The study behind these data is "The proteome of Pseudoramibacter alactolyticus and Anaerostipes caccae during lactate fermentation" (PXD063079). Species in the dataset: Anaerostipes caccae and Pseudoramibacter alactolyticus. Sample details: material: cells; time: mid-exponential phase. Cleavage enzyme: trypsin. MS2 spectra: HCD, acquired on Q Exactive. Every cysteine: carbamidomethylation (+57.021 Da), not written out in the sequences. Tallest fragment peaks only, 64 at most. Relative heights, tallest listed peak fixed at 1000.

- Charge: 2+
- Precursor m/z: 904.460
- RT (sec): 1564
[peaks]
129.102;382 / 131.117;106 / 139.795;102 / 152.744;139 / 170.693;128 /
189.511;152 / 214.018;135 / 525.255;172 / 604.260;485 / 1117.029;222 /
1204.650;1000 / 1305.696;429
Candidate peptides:
* DSGDKTPAVIASTASPYK: 60%
Annotated peaks:
- 1204.65: y12
- 1305.70: y13
- 604.26: b6
- 129.10: y1-H2O